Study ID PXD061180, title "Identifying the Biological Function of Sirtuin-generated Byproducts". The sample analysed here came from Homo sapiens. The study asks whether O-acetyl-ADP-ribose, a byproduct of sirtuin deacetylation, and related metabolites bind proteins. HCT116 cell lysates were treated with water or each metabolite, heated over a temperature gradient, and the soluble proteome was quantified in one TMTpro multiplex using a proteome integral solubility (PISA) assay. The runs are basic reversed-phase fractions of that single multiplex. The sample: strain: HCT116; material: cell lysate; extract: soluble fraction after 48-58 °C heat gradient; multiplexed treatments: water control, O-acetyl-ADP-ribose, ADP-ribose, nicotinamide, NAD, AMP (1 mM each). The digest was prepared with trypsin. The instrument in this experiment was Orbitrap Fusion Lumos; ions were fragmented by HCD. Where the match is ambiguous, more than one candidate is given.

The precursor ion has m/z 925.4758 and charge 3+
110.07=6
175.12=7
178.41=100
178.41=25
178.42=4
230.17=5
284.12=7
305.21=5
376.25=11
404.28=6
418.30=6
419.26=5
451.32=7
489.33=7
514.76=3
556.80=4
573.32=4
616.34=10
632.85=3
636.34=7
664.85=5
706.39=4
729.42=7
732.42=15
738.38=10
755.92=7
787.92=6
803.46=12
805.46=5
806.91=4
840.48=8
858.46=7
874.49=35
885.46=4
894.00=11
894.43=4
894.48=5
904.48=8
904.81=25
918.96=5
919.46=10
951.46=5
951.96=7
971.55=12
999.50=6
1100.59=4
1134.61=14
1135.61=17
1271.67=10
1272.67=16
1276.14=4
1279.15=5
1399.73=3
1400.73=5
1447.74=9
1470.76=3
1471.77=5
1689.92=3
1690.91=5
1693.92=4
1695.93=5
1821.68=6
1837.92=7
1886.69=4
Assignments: y1 +R (175.12), y6 (616.34), y7 +L (729.42), y8 +E (858.46), y10 +YL (1134.61), y11 +H (1271.67), y11++ (636.34), y12 +Q (1399.73), y13 +A (1470.76), b1 +[TMTpro]-A (376.25), b2 +L (489.33), b5 +GAD (732.42), b6 +A (803.46), b7 +A (874.49), b8 +P (971.55), b9 +E (1100.59), p-H2O+++ (919.46), internal PEG (284.12), imm(H) (110.07), whole tag (305.21), y10 isotope (1135.61), y11 isotope (1272.67), y12 isotope (1400.73), y13 isotope (1471.77)
Peptide call: [TMTpro]-ALGADAAPEGM[Oxidation]AQHYLELGAEIAR
Posterior probability: 0.99
Not ruled out: n/a
Modifications: a TMTpro tag on the N-terminus and oxidation on M11
Precursor error: +0.9 ppm
Bond coverage: 15 of 23
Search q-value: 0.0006
Termini: one end was not made by the enzyme